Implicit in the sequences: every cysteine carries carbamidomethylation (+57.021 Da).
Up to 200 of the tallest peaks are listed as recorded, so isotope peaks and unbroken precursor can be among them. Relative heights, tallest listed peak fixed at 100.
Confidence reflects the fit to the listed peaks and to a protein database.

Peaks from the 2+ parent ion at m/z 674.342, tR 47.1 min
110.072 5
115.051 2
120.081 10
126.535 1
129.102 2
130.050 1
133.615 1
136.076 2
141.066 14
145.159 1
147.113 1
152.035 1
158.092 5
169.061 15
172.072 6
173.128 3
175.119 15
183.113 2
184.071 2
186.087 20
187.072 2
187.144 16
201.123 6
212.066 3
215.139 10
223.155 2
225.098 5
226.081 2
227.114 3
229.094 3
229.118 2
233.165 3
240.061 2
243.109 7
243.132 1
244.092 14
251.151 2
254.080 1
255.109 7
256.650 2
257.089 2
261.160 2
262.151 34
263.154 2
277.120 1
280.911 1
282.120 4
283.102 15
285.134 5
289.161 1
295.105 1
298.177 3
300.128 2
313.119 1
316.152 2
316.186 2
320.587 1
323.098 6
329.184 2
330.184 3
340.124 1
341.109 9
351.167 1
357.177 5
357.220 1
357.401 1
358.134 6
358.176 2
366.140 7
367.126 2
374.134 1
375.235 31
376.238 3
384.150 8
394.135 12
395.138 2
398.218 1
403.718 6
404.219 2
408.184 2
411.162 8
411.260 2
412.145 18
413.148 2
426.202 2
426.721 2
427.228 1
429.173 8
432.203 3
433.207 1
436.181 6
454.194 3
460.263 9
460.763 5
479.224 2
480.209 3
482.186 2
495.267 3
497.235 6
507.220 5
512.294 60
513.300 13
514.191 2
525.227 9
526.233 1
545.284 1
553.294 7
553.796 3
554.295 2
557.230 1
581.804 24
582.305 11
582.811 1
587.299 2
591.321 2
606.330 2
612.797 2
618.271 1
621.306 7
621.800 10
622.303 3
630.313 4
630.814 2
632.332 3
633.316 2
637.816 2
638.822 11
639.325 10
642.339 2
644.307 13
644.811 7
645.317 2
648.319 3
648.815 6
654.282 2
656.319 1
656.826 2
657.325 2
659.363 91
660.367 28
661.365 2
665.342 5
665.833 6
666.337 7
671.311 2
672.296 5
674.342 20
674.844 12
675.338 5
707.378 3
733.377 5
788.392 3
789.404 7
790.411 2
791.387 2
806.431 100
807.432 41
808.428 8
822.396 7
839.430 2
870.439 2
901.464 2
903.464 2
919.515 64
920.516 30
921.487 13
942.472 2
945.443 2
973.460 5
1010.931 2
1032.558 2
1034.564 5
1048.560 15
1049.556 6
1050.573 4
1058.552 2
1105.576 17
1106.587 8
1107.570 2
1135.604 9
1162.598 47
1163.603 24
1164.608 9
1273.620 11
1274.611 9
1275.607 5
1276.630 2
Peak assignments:
y1 +R 175.119
y2 +S 262.151
y3 +L 375.235
y4 +H 512.294
y5 +F 659.363
y6 +F 806.431
y6++ 403.718
y7 +L 919.515
y7++ 460.263
y8 +E 1048.560
y9 +G 1105.576
y9++ 553.294
y10 +G 1162.598
y10++ 581.804
y11++ +N 638.822
b2 +AN 186.087
b3 +G 243.109
b4 +G 300.128
b5 +E 429.173
b9 973.460
y3-H2O 357.220
y4-NH3 495.267
y5-NH3 642.339
y6-NH3 789.404
y11-NH3++ 630.313
b2-NH3 169.061
b3-H2O 225.098
b3-NH3 226.081
b4-H2O 282.120
b4-NH3 283.102
b5-H2O 411.162
b5-NH3 412.145
b6-NH3 525.227
b7-H2O 671.311
b7-NH3 672.296
a2 158.092
precursor-H2O++ 665.342
precursor-NH3++ 665.833
precursor++ 674.342
int GG 115.051
int NG 172.072
int LS-CO 173.128
int LS-H2O 183.113
int GE 187.072
int LS 201.123
int EL-CO 215.139
int HL-CO 223.155
int NGG 229.094
int LF-CO 233.165
int EL 243.132
int GGE 244.092
int HL 251.151
int LF 261.160
int FH 285.134
int GGEL 357.177
int NGGE 358.134
int FHL 398.218
int FFH 432.203
int LFFH 545.284
imm. H 110.072
imm. F 120.081
y2 isotope 263.154
y3 isotope 376.238
y6++ isotope 404.219
b5-NH3 isotope 413.148
int FFH isotope 433.207
y7++ isotope 460.763
y4 isotope 513.300
b6-NH3 isotope 526.233
y9++ isotope 553.796
y9++ 2nd isotope 554.295
y10++ isotope 582.305
y10++ 2nd isotope 582.811
y11-NH3++ isotope 630.814
y11++ isotope 639.325
y5 isotope 660.367
y5 2nd isotope 661.365
precursor-NH3++ isotope 666.337
precursor++ isotope 674.844
y6-NH3 isotope 790.411
y6 isotope 807.432
y7 isotope 920.516
y8 isotope 1049.556
y9 isotope 1106.587
y10 isotope 1163.603
y10 2nd isotope 1164.608
Sequences that fit:
1) ANGGELFFHLSR (confidence 99%)
Mods: none; Elemental formula: C61H90N18O17; Monoisotopic mass: 1346.6731 Da; Cleavages seen: 11 of 11; Measured neutral mass: 1346.669 Da

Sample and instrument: This one is from Homo sapiens. Peptide fragmentation: HCD.